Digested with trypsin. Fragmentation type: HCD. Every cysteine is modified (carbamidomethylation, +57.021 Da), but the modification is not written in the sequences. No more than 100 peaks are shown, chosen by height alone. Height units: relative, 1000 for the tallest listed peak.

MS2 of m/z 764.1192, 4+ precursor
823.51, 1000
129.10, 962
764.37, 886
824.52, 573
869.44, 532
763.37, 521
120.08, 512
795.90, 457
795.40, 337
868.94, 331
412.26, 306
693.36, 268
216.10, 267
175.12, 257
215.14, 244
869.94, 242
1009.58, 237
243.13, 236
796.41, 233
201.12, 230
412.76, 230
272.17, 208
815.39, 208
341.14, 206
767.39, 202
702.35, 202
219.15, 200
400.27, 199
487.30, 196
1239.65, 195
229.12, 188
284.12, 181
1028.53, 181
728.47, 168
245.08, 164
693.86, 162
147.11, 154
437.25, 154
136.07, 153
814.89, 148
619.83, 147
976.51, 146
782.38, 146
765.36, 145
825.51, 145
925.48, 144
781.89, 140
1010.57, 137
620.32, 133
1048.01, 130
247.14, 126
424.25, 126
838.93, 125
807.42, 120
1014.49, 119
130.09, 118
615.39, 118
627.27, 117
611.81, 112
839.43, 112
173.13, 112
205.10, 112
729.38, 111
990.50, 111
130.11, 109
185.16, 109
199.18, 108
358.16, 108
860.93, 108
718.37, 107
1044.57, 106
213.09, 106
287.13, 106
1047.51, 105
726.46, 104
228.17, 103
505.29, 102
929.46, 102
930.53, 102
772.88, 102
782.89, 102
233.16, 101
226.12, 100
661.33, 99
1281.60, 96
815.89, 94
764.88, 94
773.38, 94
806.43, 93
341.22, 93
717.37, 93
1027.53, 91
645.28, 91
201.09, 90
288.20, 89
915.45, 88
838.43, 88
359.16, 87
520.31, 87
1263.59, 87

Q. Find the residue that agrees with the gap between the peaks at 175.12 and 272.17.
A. Subtraction gives 97.05, which matches the residue mass of proline (P) (97.05).

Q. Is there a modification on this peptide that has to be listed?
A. Yes, namely acetylation on the N-terminus.

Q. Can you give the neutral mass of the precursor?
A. 3052.448 Da, found by subtracting 1.00728 from the m/z and multiplying the difference by 4.

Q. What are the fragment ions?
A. 120.08 [imm. F] | 175.12 [y1] | 201.09 [b2] | 272.17 [y2] | 284.12 [b3-H2O] | 287.13 [int SQA] | 341.14 [b4-H2O] | 358.16 [int IDE] | 359.16 [b4] | 400.27 [y3] | 412.26 [y7 2+] | 412.76 [y7 2+ isotope] | 424.25 [int PPTK] | 505.29 [y9 2+] | 619.83 [y11 2+] | 620.32 [y11 2+ isotope] | 627.27 [b7-H2O] | 645.28 [b7] | 693.36 [y12 2+] | 693.86 [y12 2+ isotope] | 726.46 [y6] | 795.40 [y14 2+] | 795.90 [y14 2+ isotope] | 796.41 [y14 2+ 2nd isotope] | 823.51 [y7] | 824.52 [y7 isotope] | 825.51 [y7 2nd isotope] | 868.94 [y15 2+] | 869.44 [y15 2+ isotope] | 869.94 [y15 2+ 2nd isotope] | 925.48 [y16 2+] | 1009.58 [y9] | 1047.51 [y18 2+] | 1048.01 [y18 2+ isotope]

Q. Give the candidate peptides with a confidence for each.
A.
#1 (ac)-ASTGSQASDIDEIFGFFNDGEPPTKKPR (confidence 99%)

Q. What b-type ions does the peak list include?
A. b2, b4 and b7.

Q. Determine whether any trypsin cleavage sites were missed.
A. n = 1; after K25.

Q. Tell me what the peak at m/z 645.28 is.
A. The peak at m/z 645.28 is assigned to b7, which represents the first 7 residues (ASTGSQA), charge 1+.

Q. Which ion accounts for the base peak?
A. m/z 823.51, ion y7, the last 7 residues (PPTKKPR), charge 1+.